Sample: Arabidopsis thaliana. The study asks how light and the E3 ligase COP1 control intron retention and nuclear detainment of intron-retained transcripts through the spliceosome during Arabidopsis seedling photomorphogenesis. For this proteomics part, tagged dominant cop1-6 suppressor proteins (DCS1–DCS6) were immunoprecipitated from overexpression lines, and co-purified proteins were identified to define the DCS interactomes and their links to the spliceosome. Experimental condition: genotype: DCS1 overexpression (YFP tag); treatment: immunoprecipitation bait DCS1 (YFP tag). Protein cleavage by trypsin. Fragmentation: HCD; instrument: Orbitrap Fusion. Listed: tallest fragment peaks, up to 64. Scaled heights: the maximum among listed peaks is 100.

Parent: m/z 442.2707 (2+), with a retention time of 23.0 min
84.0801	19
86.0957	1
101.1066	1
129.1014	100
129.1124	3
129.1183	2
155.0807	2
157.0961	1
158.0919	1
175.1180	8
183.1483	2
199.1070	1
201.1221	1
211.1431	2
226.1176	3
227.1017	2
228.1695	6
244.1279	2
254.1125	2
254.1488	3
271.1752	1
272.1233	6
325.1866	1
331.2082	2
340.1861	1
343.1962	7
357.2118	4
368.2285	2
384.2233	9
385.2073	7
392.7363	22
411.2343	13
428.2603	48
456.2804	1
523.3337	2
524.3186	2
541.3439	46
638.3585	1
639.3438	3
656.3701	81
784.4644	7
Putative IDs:
  VKDLPGVR (very strong)
Formula: C39H70N12O11 | Precursor mass error: -2.1 ppm | Backbone bonds with an ion: 6 of 7 | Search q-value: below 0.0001 | Precursor neutral mass: 882.527 Da | Residues the ladder does not order: G6-V7
Fragment ions:
84.0801	19 Imm-K-NH3
86.0957	1 Imm-L/I
101.1066	1 Imm-K
129.1014	100 GV-CO internal
129.1124	3 Imm-R
129.1183	2 n/a
155.0807	2 PG internal
157.0961	1 GV internal
158.0919	1 y1-NH3
175.1180	8 y1
183.1483	2 n/a
199.1070	1 n/a
201.1221	1 n/a
211.1431	2 b2-NH3
226.1176	3 n/a
227.1017	2 n/a
228.1695	6 b2
244.1279	2 KD internal
254.1125	2 n/a
254.1488	3 PGV internal
271.1752	1 y5++
272.1233	6 n/a
325.1866	1 b3-H2O
331.2082	2 y3
340.1861	1 n/a
343.1962	7 b3
357.2118	4 KDL internal
368.2285	2 n/a
384.2233	9 y7-NH3++
385.2073	7 n/a
392.7363	22 y7++
411.2343	13 y4-NH3
428.2603	48 y4
456.2804	1 b4
523.3337	2 n/a
524.3186	2 y5-NH3
541.3439	46 y5
638.3585	1 y6-H2O
639.3438	3 y6-NH3
656.3701	81 y6
784.4644	7 y7